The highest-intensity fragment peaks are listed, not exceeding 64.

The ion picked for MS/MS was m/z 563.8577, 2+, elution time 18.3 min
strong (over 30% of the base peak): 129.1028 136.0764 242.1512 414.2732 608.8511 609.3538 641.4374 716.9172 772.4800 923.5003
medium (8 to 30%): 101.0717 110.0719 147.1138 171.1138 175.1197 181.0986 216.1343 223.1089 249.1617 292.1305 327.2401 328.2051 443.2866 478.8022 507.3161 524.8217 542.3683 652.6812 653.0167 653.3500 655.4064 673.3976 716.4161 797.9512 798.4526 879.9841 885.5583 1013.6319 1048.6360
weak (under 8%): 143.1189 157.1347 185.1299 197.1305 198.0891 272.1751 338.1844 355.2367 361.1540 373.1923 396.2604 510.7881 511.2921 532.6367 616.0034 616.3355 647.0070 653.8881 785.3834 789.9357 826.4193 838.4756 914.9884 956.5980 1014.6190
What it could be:
* LGALMVKPGLK 0.99
Chemical formula: C52H95N13O12S
Share of listed intensity explained: 33%
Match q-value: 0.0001
Protein: Phosphate acyltransferase (plsX, A0A8S0X0R7)
Protein positions: 258-268
Measured neutral mass: 1125.701 Da
Order taken from the database: P8-L10
Peak assignments: y1+ at 147.1138, y4+ at 414.2732, y5+ at 542.3683, y6+ at 641.4374, y7+ at 772.4800, y8+ at 885.5583, y8++ at 443.2866, y9+ at 956.5980, y9++ at 478.8022, y10+ at 1013.6319, y10++ at 507.3161, b2+ at 171.1138, b3+ at 242.1512, b4+ at 355.2367, y1-H2O+ at 129.1028, y4-H2O+ at 396.2604, a2+ at 143.1189, a4+ at 327.2401, int GALM at 373.1923

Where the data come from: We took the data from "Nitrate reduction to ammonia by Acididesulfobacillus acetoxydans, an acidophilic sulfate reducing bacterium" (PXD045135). The sample was taken from Acididesulfobacillus acetoxydans. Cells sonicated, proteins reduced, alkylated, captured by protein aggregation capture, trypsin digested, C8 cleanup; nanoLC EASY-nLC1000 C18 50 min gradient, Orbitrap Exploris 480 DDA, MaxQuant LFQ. Conditions of this sample: strain: DSM 29876; material: cells; medium: anoxic basal medium with glycerol and yeast extract; time: mid-exponential phase; treatment: sulfate as electron acceptor (20 mM sulfate). The peptides result from digestion with trypsin. Measured on Orbitrap Exploris 480 (HCD).